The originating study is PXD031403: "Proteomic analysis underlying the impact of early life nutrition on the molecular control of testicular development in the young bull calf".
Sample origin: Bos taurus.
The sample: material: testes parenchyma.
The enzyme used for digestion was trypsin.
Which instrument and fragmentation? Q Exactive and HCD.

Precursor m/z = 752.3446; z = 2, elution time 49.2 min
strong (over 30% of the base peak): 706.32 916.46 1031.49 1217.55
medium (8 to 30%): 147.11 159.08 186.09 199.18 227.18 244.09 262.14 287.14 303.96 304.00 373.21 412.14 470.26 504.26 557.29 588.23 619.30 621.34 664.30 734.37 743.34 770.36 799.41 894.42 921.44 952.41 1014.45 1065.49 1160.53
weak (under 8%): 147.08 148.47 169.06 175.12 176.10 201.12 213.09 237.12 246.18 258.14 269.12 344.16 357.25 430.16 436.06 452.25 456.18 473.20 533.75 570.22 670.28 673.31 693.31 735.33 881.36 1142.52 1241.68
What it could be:
1. TGQGEDPLSDELDK 99%
Elemental formula: C61H98N16O28 | Calculated monoisotopic mass: 1502.6736 Da | Matched intensity: 58% | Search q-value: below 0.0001 | From protein: E3 UFM1-protein ligase 1 (UFL1, A1A4I9) | Protein positions: 744-757 | Neutral mass: 1502.675 Da | Residues the ladder does not order: T1-G2, P7-L8, E11-L12
Marked peaks:
mz,ion
147.11,y1
262.14,y2
504.26,y4
619.30,y5
706.32,y6
916.46,y8
1031.49,y9
1160.53,y10
1217.55,y11
673.31,y12²⁺
159.08,b2
287.14,b3
344.16,b4
473.20,b5
588.23,b6
1014.45,y9-NH3
1142.52,y10-H2O
664.30,y12-H2O²⁺
693.31,y13-NH3²⁺
269.12,b3-H2O
456.18,b5-NH3
570.22,b6-H2O
743.34,p-H2O²⁺
186.09,internal GQ
201.12,internal LS
213.09,internal DP
430.16,internal QGED